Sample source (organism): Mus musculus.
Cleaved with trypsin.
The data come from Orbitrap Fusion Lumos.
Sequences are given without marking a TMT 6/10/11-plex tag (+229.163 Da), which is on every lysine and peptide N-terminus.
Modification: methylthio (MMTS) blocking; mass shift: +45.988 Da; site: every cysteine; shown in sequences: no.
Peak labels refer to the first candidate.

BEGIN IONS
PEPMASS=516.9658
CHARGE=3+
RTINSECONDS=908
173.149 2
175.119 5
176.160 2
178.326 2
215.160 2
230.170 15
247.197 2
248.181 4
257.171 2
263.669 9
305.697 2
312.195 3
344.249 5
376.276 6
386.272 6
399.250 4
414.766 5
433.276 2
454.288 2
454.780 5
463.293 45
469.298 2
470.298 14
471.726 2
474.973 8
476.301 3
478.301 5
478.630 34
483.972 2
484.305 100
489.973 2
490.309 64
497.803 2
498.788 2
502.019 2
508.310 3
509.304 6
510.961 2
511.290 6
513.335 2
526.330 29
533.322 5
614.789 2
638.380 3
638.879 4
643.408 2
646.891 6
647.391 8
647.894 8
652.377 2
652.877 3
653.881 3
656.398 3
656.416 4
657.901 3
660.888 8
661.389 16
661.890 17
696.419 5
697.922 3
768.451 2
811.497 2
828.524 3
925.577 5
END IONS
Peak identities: 175.119 -> y1 +R; 828.524 -> y6; 414.766 -> y6++; 925.577 -> y7 +P; 463.293 -> y7++; 386.272 -> b1 +R; 643.408 -> y4-NH3; 811.497 -> y6-NH3; 454.780 -> y7-NH3++; 497.803 -> y8-H3PO4++; 533.322 -> y9-H3PO4++; 526.330 -> b3-H3PO4; 263.669 -> b3-H3PO4++; 312.195 -> b4-H3PO4++; 484.305 -> parent-H3PO4+++; 510.961 -> parent-H2O+++; 511.290 -> parent-NH3+++; 230.170 -> whole tag
Proposed peptide: RAS[Phospho]PPAAGKR (prob. 99%)
Molecular formula: C58[13C]8H116N19[15N]2O19P | Precursor error: +3.4 ppm | Matched intensity: 46% | Bond coverage: 4 of 9 | Species: Mus musculus | Observed mass: 1547.876 Da